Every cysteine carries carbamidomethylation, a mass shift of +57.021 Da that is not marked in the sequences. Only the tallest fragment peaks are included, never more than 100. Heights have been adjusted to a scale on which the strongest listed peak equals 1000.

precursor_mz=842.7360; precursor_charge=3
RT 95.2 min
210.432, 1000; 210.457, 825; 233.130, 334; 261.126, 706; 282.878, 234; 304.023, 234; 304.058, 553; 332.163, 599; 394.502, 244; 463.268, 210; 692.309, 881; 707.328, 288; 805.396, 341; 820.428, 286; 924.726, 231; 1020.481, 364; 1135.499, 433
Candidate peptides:
- M[+15.9949]LALFDLIDTNQDNTIDTEEAK | 0.90
PTMs: oxidation on M1; Chemical formula: C107H172N26O42S; Matched intensity: 51%; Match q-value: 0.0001; Protein match: Calcium-binding protein TgpCaBP (TGRH88_074190, A0A7J6K452); Species: Toxoplasma gondii; Neutral mass: 2525.186 Da
Explained peaks: [(233.130, "a2"), (261.126, "b2"), (332.163, "b3"), (692.309, "y6"), (805.396, "y7"), (820.428, "b7"), (1020.481, "y9"), (1135.499, "y10")]

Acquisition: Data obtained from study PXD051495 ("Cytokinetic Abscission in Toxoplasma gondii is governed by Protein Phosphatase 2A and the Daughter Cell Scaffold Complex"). organism=Toxoplasma gondii. Protease for the digest: trypsin. These spectra were measured on Q Exactive HF.